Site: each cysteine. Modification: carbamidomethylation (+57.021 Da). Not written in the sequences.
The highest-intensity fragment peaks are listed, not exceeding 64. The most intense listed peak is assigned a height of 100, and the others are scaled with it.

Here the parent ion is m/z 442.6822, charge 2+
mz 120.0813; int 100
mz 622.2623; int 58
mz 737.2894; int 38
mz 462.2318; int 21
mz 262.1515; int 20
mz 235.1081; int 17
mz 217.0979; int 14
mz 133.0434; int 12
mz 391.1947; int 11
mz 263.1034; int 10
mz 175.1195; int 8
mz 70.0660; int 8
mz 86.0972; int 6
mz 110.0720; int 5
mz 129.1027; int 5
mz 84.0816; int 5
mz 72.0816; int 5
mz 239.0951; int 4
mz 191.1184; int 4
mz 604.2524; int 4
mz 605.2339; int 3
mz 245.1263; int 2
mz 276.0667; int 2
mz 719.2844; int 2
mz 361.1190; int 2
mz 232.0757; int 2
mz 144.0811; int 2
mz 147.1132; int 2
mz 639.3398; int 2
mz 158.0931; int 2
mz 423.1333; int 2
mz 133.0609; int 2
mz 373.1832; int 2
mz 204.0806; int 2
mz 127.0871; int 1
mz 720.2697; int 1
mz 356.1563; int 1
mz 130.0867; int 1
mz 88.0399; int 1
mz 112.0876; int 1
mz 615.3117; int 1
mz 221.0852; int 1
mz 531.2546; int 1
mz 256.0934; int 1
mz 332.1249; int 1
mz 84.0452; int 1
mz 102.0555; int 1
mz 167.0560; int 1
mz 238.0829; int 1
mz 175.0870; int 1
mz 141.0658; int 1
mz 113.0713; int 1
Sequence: FDCAESR (0.99)
Modifications: only the fixed ones | Elemental formula: C35H53N11O14S | Calculated mass: 883.3494 Da | Error: +0.5 ppm | Cleavages seen: 6 of 6 | Protein match: Ribosomal RNA small subunit methyltransferase C (rsmC, A0A7H8U9D0) | Organism: Enterobacter cloacae | Measured neutral mass: 883.350 Da | Order not fixed by the main ion series: none
Assignments:
y1	175.1195
y2	262.1515
y3	391.1947
y4	462.2318
y5	622.2623
y6	737.2894
b2	263.1034
b3	423.1333
y1-NH3	158.0931
y2-NH3	245.1263
y3-H2O	373.1832
y5-H2O	604.2524
y5-NH3	605.2339
y6-H2O	719.2844
y6-NH3	720.2697
a2	235.1081
internal-CA-CO	204.0806
internal-CA	232.0757
internal-DC	276.0667
internal-CAE	361.1190
immonium E-H2O	84.0452
immonium D	88.0399
immonium E	102.0555
immonium R-NH3	112.0876
immonium F	120.0813
immonium C(cam)	133.0434

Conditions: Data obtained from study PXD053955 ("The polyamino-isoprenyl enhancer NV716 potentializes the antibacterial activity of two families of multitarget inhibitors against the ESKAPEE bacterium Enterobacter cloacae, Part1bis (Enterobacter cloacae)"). The sample derives from Enterobacter cloacae. Recorded for this sample: strain: ATCC 23355; material: cell lysate; extract: streptavidin enrichment of click-labelled proteins. Peptides were produced with trypsin as the protease. Instrument | Q Exactive Plus. Where isotope peaks gave a fragment's charge, it was converted to its singly charged m/z.